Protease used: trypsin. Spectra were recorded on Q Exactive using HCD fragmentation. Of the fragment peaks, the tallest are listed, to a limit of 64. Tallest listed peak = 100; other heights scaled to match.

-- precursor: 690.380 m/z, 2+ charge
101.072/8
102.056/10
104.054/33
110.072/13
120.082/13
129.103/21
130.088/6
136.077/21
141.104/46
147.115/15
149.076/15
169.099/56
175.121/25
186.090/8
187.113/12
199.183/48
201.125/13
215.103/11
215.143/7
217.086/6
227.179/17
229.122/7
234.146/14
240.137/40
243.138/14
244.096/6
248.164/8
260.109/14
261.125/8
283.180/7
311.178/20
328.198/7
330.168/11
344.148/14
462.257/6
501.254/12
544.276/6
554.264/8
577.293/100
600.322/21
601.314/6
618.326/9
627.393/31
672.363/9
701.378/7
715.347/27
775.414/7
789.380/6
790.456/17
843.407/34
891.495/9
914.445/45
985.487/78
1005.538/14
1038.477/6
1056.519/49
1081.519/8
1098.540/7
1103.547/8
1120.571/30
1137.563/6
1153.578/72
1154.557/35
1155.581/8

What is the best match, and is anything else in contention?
{"ILPAAAQDVYYR": 0.99}

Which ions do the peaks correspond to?
- Q immonium, 101.072
- Y immonium, 136.077
- int. PA-CO, 141.104
- int. PA, 169.099
- y1+, 175.121
- a2+, 199.183
- b2+, 227.179
- int. PAA, 240.137
- int. QD, 244.096
- int. PAAA, 311.178
- y3+, 501.254
- int. PAAAQD, 554.264
- y10++, 577.293
- y4+, 600.322
- y5+, 715.347
- y6+, 843.407
- y7+, 914.445
- y8+, 985.487
- y9+, 1056.519
- y10+, 1153.578

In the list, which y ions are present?
y1, y3, y4, y5, y6, y7, y8, y9 and y10.